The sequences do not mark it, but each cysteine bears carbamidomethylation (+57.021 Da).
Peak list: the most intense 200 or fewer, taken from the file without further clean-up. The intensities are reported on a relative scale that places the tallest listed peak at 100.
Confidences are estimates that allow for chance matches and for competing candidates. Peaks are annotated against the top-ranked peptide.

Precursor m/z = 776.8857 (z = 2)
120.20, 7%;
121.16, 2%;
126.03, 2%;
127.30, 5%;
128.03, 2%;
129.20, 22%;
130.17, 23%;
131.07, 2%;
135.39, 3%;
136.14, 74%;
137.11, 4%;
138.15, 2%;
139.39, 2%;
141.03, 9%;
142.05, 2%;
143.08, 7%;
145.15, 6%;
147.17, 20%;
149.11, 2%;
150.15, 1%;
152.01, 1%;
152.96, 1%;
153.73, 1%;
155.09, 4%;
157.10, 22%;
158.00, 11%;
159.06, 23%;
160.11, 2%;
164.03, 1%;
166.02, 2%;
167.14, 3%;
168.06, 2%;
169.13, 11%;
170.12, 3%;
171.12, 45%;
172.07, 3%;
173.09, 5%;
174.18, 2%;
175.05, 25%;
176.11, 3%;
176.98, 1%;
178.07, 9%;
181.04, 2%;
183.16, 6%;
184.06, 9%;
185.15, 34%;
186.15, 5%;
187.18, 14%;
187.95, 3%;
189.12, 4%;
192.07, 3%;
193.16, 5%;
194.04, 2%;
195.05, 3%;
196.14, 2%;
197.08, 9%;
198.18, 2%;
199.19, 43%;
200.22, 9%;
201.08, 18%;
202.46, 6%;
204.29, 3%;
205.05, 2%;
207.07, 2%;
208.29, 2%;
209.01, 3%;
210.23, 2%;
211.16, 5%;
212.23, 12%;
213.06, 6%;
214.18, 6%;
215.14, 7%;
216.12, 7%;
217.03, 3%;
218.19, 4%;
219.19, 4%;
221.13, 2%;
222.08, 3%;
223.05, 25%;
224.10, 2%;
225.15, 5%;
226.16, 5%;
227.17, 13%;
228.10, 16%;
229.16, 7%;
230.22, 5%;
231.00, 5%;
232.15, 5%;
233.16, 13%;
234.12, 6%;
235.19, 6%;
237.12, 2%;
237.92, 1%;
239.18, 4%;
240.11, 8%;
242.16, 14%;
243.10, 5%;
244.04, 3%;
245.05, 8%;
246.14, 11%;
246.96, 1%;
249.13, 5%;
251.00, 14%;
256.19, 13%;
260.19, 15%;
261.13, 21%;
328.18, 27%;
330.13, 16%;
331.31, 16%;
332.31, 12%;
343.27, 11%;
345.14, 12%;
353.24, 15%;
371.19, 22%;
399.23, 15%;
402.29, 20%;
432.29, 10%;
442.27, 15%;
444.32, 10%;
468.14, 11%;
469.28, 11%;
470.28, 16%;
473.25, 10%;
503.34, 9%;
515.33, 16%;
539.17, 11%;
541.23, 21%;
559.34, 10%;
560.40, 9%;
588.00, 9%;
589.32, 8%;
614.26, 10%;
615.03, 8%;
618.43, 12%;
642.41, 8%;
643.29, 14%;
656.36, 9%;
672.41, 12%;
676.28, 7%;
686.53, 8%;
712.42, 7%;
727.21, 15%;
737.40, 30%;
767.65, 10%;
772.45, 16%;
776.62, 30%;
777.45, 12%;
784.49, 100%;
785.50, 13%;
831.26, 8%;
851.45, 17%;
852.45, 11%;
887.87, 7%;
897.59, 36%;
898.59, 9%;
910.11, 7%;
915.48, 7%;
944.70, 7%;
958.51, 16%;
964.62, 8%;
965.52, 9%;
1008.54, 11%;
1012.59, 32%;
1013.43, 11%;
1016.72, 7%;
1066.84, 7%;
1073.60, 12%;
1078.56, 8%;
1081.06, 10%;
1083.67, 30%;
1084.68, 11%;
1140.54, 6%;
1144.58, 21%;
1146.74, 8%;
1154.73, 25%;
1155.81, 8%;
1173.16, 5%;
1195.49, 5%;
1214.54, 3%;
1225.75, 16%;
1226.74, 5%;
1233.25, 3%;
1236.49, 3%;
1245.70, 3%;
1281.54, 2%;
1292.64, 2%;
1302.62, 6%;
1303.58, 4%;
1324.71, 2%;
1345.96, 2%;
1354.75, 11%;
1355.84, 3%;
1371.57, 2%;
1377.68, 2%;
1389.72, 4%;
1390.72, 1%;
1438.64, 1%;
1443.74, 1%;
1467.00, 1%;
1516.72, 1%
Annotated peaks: y1+ 147.17 | y2+ 260.19 | y4+ 402.29 | y5+ 515.33 | y6+ 643.29 | y7+ 772.45 | y8+ 958.51 | y9+ 1073.60 | y10+ 1144.58 | y11+ 1245.70 | y12+ 1302.62 | b2+ 251.00 | y1-H2O+ 129.20 | y1-NH3+ 130.17 | y2-H2O+ 242.16 | b2-H2O+ 233.16 | a2+ 223.05 | imm. W 159.06 | y12+ isotope 1303.58
Candidates: {"YSGTADWEQIAALK": 0.99}
Modifications: none; Chemical formula: C70H105N17O23; Theoretical neutral mass: 1551.7569 Da; Precursor error: -0.0 ppm; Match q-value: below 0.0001; Source protein: tRNA-dihydrouridine synthase (MSMEG_5774, A0R4B5); Taxon: Mycolicibacterium smegmatis; Precursor neutral mass: 1551.757 Da

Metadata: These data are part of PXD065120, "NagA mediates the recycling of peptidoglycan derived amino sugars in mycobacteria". Organism(s): Mycolicibacterium smegmatis. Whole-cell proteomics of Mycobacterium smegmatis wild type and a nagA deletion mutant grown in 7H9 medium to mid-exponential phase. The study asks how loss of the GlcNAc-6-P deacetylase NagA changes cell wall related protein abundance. Sample details: material: whole cells; medium: Middlebrook 7H9; time: mid-exponential phase (OD600 0.8); genotype: wild type. Proteolysis was carried out with trypsin. Instrument used: Orbitrap Fusion. Fragment tolerance: 0.5 m/z.